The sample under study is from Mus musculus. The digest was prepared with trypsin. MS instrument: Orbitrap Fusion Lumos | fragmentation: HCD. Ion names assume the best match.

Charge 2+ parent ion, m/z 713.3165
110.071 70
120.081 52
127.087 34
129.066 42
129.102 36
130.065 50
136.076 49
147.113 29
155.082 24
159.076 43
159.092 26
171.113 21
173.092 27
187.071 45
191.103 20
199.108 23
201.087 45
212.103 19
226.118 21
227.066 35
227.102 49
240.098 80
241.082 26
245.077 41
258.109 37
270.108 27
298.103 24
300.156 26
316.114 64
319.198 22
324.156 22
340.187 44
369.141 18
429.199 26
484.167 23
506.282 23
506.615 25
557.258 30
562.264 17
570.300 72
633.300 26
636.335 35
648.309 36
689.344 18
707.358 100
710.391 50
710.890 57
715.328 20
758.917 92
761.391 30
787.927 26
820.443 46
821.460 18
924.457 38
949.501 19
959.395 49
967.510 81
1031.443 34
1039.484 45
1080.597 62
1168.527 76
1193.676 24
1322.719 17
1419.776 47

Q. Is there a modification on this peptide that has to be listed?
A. Modifications to report: none.

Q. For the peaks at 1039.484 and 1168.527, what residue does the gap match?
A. The gap comes to 129.043. The residue that fits is glutamate (E), residue mass 129.043.

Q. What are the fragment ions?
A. 191.103 [y2 +TA]; 648.309 [y5 +RDW]; 761.391 [y6 +I]; 924.457 [y7 +Y]; 1039.484 [y8 +D]; 1168.527 [y9 +E]; 258.109 [b2 +EQ]; 173.092 [y2-H2O]; 240.098 [b2-H2O]; 241.082 [b2-NH3]; 369.141 [b3-H2O]; 484.167 [b4-H2O]; 1031.443 [b8-H2O]; 136.076 [immonium Y]; 159.092 [immonium W]

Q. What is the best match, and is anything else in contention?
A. EQEDYIRDWTA
Probability correct: 0.99
Other contenders: none in contention

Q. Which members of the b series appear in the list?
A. b2.

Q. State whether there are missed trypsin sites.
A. The peptide has 1, after R7.

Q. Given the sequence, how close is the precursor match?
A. That is an error of -1.7 ppm, since the calculated m/z is 713.3177.